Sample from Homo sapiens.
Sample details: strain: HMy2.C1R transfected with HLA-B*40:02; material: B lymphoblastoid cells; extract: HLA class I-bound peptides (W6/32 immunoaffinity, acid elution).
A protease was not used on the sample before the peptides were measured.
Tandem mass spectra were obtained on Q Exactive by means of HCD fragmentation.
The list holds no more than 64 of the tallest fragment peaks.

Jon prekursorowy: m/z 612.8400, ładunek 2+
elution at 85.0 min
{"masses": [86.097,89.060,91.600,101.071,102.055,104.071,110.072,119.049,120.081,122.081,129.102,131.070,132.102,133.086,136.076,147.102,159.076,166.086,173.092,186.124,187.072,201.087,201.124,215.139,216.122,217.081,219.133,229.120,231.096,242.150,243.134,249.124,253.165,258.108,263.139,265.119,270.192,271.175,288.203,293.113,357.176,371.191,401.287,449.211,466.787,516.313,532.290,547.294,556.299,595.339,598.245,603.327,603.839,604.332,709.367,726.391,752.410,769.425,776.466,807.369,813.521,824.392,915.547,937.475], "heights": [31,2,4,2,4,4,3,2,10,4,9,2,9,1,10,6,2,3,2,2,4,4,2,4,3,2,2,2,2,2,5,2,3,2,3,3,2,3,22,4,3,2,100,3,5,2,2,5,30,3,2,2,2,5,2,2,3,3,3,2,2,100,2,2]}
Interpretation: YERFLDIRL
P(correct): 99%
Could also be: none close
Calculated monoisotopic mass: 1223.6663 Da; Precursor error: -0.7 ppm; Share of listed intensity explained: 71%; Backbone bonds with an ion: 6 of 8; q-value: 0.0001; Taxon: Homo sapiens; Measured neutral mass: 1223.665 Da
Matched peaks: 86.097 (imm L/I); 102.055 (imm E); 120.081 (imm F); 132.102 (y_1); 136.076 (imm Y); 201.124 (internal LD-28); 229.120 (internal LD); 265.119 (a_2); 270.192 (y_2-18); 271.175 (y_2-17); 288.203 (y_2); 293.113 (b_2); 401.287 (y_3); 449.211 (b_3); 466.787 (y_7^2); 516.313 (y_4); 532.290 (internal RFLD); 547.294 (b_8^2); 603.839 (p-18^2); 604.332 (p-17^2); 709.367 (b_5); 776.466 (y_6); 807.369 (b_6-17); 824.392 (b_6); 915.547 (y_7-17); 937.475 (b_7)